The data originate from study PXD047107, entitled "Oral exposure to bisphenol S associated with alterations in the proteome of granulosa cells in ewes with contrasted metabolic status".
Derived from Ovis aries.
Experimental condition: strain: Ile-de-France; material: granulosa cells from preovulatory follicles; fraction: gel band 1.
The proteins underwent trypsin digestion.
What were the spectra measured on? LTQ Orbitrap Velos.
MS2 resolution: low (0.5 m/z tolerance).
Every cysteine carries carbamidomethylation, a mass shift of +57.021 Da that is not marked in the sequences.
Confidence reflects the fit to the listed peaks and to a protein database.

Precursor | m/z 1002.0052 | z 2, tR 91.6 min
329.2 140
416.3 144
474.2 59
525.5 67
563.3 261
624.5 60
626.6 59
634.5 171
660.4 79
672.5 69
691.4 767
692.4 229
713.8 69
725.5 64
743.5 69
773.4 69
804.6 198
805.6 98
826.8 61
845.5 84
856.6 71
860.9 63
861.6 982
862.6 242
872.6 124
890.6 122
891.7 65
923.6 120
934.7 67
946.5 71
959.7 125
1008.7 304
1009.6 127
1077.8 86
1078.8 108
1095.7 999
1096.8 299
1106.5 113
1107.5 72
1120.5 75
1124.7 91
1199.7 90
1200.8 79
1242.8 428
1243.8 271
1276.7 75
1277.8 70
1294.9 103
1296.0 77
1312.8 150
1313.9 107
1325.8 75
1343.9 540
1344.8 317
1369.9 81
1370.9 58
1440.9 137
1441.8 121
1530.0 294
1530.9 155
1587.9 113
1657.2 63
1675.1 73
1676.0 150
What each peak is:
y3	329.2
y4	416.3
y5	563.3
y6	634.5
y7	691.4
y8	804.6
y9	861.6
y10	1008.7
y11	1095.7
y12	1242.8
y13	1343.9
y13²⁺	672.5
y14	1530.0
b6	660.4
b11	1199.7
b12	1312.8
b13	1369.9
b14	1440.9
b15	1587.9
b16	1675.1
y11-H2O	1077.8
y13-H2O	1325.8
y16-H2O²⁺	856.6
b7-H2O	743.5
b8-H2O	890.6
b10-H2O	1124.7
b12-H2O	1294.9
y7 iso1	692.4
y8 iso1	805.6
y9 iso1	862.6
b8-H2O iso1	891.7
y10 iso1	1009.6
y11 iso1	1096.8
b11 iso1	1200.8
y12 iso1	1243.8
b12-H2O iso1	1296.0
b12 iso1	1313.9
y13 iso1	1344.8
b13 iso1	1370.9
b14 iso1	1441.8
y14 iso1	1530.9
Likeliest peptide: VSSSLWTFSFGLGAFSGPR, near certain
Theoretical neutral mass: 2001.9949 Da | Error: +0.5 ppm | Bond coverage: 12 of 18 | Residues the ladder does not order: V1-L5, G17-R19